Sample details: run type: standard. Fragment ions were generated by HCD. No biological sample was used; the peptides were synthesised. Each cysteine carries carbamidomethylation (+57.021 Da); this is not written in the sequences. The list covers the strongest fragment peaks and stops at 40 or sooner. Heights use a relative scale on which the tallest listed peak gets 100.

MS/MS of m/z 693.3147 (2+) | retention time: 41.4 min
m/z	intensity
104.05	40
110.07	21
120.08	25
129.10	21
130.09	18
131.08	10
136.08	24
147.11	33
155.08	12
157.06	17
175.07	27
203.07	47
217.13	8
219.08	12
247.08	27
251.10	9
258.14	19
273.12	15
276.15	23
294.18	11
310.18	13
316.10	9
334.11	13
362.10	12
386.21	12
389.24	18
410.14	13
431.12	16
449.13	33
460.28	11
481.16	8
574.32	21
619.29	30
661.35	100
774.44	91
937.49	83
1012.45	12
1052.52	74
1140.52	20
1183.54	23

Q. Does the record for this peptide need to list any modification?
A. None.

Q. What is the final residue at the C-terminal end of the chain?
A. Lysine, symbol K.

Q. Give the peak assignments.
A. 147.11 = y1, 276.15 = y2, 389.24 = y3, 460.28 = y4, 574.32 = y5, 661.35 = y6, 774.44 = y7, 937.49 = y8, 1052.52 = y9, 203.07 = b2, 334.11 = b3, 449.13 = b4, 129.10 = y1-18, 130.09 = y1-17, 258.14 = y2-18, 316.10 = b3-18, 431.12 = b4-18, 175.07 = a2, 219.08 = DM-28 internal, 247.08 = DM internal, 273.12 = SNA internal, 362.10 = DMD internal, 386.21 = LSNA internal, 410.14 = MDY internal, 104.05 = imm M, 136.08 = imm Y

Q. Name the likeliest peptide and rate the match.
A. SDMDYLSNALEK
Confidence: 99%
Could also be: n/a

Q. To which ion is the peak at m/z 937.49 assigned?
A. m/z 937.49 is y8: the last 8 residues (YLSNALEK), charge 1+.

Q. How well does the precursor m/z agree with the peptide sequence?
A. A theoretical m/z of 693.3163 puts the error at -2.3 ppm.

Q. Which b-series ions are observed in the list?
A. b2, b3 and b4.